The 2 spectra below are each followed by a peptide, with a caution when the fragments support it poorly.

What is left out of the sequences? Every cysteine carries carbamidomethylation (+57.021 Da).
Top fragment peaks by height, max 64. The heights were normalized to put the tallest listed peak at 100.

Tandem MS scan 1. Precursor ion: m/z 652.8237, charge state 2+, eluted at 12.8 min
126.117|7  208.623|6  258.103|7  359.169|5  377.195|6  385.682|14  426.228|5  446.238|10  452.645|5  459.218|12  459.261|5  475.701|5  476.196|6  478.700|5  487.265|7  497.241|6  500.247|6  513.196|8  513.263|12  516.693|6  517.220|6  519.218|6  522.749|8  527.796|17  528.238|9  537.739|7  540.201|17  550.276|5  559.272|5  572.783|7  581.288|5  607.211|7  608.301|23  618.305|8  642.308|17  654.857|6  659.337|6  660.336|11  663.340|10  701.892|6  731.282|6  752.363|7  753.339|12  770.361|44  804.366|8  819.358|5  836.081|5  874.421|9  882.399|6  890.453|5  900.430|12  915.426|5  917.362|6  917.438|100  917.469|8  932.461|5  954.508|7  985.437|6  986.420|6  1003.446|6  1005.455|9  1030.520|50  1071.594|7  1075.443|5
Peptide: VLEGNEQFINAA - 80%
Ions assigned:
446.238	int FINA
513.263	b5
519.218	int NEQF
642.308	b6
663.340	y6
752.363	b7-H2O
753.339	b7-NH3
770.361	b7
917.438	b8
1030.520	b9

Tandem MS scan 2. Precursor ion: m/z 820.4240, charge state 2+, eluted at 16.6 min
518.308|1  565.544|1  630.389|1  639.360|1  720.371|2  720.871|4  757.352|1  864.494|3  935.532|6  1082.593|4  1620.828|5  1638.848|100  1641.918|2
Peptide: SLNN[Deamidated]QFASFIDKVR - 35%; SLN[Deamidated]NQFASFIDKVR - 35%; SLNNQ[Deamidated]FASFIDKVR - 15%
Organism: Homo sapiens
Ions assigned (top candidate):
630.389	y5
720.371	y12++
864.494	y7
935.532	y8
1082.593	y9

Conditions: Sample: Homo sapiens. Digest: trypsin. Instrument used: timsTOF Pro. Fragmentation used: CID.